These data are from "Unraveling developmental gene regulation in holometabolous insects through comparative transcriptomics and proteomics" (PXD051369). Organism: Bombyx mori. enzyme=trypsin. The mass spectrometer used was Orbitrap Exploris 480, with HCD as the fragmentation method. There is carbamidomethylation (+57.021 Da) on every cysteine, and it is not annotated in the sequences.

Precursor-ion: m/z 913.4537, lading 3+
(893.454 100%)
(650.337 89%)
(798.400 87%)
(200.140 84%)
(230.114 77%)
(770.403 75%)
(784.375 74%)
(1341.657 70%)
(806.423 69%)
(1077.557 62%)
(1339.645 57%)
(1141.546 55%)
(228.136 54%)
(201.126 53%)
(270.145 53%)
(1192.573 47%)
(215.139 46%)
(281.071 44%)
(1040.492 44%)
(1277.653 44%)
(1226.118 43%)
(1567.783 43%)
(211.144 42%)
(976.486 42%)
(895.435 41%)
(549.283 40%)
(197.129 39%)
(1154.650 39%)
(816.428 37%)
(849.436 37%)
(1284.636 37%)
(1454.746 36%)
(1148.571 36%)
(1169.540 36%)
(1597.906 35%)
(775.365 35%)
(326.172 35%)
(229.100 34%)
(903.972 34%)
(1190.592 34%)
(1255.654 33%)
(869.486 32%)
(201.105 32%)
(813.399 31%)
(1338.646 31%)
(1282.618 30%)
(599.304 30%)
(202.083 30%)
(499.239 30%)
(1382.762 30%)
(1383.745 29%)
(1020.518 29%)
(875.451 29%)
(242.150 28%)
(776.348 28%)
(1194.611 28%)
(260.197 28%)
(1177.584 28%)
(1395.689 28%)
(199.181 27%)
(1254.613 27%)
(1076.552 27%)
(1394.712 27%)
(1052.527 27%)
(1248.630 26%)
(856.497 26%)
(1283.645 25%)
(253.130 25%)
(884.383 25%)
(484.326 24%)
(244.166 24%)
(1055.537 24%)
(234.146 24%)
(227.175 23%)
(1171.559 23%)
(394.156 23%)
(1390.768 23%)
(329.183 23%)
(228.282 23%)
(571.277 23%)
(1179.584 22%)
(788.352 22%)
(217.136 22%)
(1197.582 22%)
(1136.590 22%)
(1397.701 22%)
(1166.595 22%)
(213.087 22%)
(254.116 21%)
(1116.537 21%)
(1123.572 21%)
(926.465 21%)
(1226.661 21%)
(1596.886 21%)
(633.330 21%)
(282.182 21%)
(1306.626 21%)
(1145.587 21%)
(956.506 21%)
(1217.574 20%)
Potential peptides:
1) LSSPSYGDLNHLISLTM(ox)SGVTTCLR, probability 99%
Modifications: oxidation on M17 | Theoretical neutral mass: 2737.3415 Da | Mass error: -0.8 ppm | Cleavages seen: 15 of 24 | Order not fixed by the main ion series: L1-S2, S5-Y6, G7-H11, G19-V20, T22-L24
Annotated peaks: 549.28 -> y4 | 650.34 -> y5 | 806.42 -> y7 | 893.45 -> y8 | 1040.49 -> y9 | 1141.55 -> y10 | 571.28 -> y10^2+ | 1254.61 -> y11 | 1341.66 -> y12 | 1454.75 -> y13 | 1052.53 -> y19^2+ | 1177.58 -> y21^2+ | 1226.12 -> y22^2+ | 201.13 -> b2 | 1171.56 -> b11 | 1284.64 -> b12 | 1397.70 -> b13 | 1282.62 -> b24^2+ | 875.45 -> y8-H2O | 1277.65 -> y12-CH4SO | 1145.59 -> y21-CH4SO^2+ | 270.15 -> b3-H2O | 1217.57 -> b23-NH3^2+